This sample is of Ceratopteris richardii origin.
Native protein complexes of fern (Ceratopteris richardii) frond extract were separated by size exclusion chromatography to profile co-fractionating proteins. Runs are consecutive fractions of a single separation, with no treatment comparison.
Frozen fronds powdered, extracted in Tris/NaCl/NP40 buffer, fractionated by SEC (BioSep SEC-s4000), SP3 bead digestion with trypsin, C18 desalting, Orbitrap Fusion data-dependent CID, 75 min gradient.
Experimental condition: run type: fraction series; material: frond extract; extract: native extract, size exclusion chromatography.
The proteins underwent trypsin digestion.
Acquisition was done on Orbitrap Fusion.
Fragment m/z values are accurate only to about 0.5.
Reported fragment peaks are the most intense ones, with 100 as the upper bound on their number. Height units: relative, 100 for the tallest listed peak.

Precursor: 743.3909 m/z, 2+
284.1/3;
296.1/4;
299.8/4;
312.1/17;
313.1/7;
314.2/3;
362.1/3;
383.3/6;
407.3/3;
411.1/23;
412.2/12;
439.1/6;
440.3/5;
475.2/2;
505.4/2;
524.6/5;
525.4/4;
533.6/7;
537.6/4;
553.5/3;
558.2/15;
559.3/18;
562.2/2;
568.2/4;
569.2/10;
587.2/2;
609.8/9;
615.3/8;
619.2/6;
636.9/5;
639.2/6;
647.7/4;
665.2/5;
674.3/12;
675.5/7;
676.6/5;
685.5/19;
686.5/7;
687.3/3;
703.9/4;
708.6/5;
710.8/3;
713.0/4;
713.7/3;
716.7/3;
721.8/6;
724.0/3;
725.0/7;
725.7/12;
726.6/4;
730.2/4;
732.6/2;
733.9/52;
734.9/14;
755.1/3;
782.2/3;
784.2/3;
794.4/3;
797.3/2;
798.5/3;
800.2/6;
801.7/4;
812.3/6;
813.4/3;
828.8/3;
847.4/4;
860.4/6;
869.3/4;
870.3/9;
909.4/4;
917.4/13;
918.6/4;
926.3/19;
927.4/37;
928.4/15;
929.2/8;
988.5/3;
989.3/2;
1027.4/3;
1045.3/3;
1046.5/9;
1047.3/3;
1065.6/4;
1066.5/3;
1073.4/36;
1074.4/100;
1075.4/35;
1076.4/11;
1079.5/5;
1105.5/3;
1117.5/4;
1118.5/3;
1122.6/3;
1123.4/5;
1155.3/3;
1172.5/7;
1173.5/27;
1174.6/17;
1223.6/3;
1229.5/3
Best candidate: GVLVEAGGEPGITMR
Posterior probability: 0.90
Close rivals: nothing close
PTMs: none
Cleavages seen: 7 of 14
Protein match: AMP-dependent synthetase/ligase domain-containing protein (KP509_20G079200, A0A8T2SGL7)
Protein positions: 56-70
Peak annotations: y3 407.3 | y11(2+) or y5-H2O 559.3 | b6 569.2 | y6 674.3 | p-H2O(2+) 733.9 | b9 812.3 | b9 M+1 813.4 | y8 860.4 | b10 909.4 | y9 917.4 | y9 M+1 918.6 | y10 988.5 | y10 M+1 989.3 | b12 1079.5 | y11 1117.5 | y11 M+1 1118.5